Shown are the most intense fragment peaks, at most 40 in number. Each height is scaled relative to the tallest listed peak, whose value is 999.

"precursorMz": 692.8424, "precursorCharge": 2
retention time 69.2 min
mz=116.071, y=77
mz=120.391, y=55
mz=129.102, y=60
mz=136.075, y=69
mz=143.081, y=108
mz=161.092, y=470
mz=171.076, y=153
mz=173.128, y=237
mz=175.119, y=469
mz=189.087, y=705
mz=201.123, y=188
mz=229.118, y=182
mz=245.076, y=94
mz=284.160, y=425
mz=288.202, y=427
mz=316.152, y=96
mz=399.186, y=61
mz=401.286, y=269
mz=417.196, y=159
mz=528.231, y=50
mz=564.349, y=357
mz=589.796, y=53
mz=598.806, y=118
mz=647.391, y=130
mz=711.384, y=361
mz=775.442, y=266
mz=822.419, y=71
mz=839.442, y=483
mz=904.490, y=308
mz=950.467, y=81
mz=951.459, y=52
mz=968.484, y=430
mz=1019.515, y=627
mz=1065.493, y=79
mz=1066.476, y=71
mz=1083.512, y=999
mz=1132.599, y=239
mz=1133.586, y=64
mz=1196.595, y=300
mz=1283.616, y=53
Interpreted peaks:
m/z 136.075: imm Y
m/z 161.092: a2
m/z 171.076: b2-H2O
m/z 173.128: int. SL-CO
m/z 175.119: y1
m/z 189.087: b2
m/z 201.123: int. SL
m/z 229.118: int. LD
m/z 245.076: int. DE
m/z 284.160: b3-H2O
m/z 288.202: y2
m/z 316.152: int. SLD
m/z 399.186: b4-H2O
m/z 401.286: y3
m/z 417.196: b4
m/z 528.231: b5-H2O
m/z 564.349: y4
m/z 589.796: y9-H2O^2
m/z 598.806: y9^2
m/z 647.391: y5-CH4SO
m/z 711.384: y5
m/z 775.442: y6-CH4SO
m/z 822.419: y6-NH3
m/z 839.442: y6
m/z 904.490: y7-CH4SO
m/z 950.467: y7-H2O
m/z 951.459: y7-NH3
m/z 968.484: y7
m/z 1019.515: y8-CH4SO
m/z 1065.493: y8-H2O
m/z 1066.476: y8-NH3
m/z 1083.512: y8
m/z 1132.599: y9-CH4SO
m/z 1196.595: y9
m/z 1283.616: y10
Assignment: TSLDEQM(ox)YLLR (high, 99%)
Mods: oxidation on M7
Formula: C59H97N15O21S
Mass error: -0.1 ppm
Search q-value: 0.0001

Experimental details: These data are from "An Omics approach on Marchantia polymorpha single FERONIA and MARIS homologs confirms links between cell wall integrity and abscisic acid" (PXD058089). Sample species: Marchantia polymorpha. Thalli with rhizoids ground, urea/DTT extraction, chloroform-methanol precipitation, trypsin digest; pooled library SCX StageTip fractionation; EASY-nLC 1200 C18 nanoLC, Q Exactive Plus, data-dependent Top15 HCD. Conditions of this sample: run type: fraction series; material: thallus with rhizoids; pooled conditions: Tak-1, Tak-2, Mpfer-1, Mpmri-1; extract: strong cation exchange fractionation; fraction: SCX fraction 5. Protease for the digest: trypsin. Measured on Q Exactive Plus (HCD).